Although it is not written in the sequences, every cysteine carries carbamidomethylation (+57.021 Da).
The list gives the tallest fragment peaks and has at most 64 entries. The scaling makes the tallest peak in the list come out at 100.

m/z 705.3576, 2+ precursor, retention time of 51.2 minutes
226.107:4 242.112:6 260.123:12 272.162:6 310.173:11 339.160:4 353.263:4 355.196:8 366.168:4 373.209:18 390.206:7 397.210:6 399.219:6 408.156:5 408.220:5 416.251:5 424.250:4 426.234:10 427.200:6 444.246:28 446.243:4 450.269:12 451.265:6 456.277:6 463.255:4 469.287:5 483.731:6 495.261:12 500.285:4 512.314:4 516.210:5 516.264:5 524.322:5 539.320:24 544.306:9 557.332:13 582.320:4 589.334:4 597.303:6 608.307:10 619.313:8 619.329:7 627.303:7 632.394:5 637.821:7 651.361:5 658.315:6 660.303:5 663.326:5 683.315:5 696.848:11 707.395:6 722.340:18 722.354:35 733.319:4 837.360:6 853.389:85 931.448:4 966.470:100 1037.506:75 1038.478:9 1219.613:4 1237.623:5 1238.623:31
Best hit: TASLAIMNNPSYK
Confidence: confident, 99%
Modified residues: none; Elemental formula: C61H100N16O20S; Calculated monoisotopic mass: 1408.7021 Da; Share of listed intensity explained: 62%; Cleavages seen: 9 of 12; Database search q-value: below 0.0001
Annotation: 310.173 y2, 397.210 y3, 608.307 y5, 722.340 y6, 853.389 y7, 427.200 y7 2+, 966.470 y8, 483.731 y8 2+, 1037.506 y9, 1237.623 y11, 619.313 y11 2+, 260.123 b3, 373.209 b4, 444.246 b5, 557.332 b6, 1219.613 y11-H2O, 242.112 b3-H2O, 355.196 b4-H2O, 426.234 b5-H2O, 539.320 b6-H2O, 416.251 a5, 696.848 precursor-NH3 2+, 272.162 int(ASL)

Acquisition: The sample comes from Flavobacterium johnsoniae. The sample: medium: CYE medium. Protease for the digest: trypsin. The data come from timsTOF Pro.